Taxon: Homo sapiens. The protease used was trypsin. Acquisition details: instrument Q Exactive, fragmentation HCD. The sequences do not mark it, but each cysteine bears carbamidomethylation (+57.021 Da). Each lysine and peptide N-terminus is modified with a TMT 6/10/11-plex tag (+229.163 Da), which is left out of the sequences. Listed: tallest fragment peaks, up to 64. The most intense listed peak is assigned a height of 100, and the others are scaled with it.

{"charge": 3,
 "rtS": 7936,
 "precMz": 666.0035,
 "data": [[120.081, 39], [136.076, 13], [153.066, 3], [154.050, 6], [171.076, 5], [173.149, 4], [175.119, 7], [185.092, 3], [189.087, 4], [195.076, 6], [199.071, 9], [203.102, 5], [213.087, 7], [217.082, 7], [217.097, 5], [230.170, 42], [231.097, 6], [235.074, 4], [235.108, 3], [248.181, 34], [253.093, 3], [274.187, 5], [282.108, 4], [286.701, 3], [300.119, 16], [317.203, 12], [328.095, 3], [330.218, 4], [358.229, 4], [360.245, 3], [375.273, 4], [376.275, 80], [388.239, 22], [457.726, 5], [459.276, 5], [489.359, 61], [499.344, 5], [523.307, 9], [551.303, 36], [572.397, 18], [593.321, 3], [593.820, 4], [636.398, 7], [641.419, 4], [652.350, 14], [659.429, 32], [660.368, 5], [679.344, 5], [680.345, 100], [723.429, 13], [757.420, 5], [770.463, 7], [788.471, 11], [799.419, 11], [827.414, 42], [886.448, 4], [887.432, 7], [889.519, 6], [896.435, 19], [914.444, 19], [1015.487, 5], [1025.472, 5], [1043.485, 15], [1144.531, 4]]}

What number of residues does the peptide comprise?
13 residues in total.

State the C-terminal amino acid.
Lysine (K).

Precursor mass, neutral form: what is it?
That works out to 1994.989 Da: (m/z − 1.00728) × 3.

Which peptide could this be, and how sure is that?
SAYEFSETESM[Oxidation]LK
P(correct): 99%

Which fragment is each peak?
- immonium F, 120.081
- immonium Y, 136.076
- internal-SE-CO, 189.087
- internal-SE-H2O, 199.071
- internal-ET-CO, 203.102
- internal-ET-H2O, 213.087
- internal-SE, 217.082
- whole tag, 230.170
- internal-ET, 231.097
- internal-SM[Oxidation], 235.074
- internal-AY, 235.108
- b1, 317.203
- a2, 360.245
- y1, 376.275
- b2, 388.239
- y2, 489.359
- a3, 523.307
- b3, 551.303
- y3-CH4SO, 572.397
- y3, 636.398
- a4, 652.350
- y4-CH4SO, 659.429
- b4, 680.345
- y4, 723.429
- y5-CH4SO, 788.471
- a5, 799.419
- b5, 827.414
- a6, 886.448
- y6-CH4SO, 889.519
- b6-H2O, 896.435
- b6, 914.444
- a7, 1015.487
- b7-H2O, 1025.472
- b7, 1043.485
- b8, 1144.531

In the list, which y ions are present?
y1, y2, y3 and y4.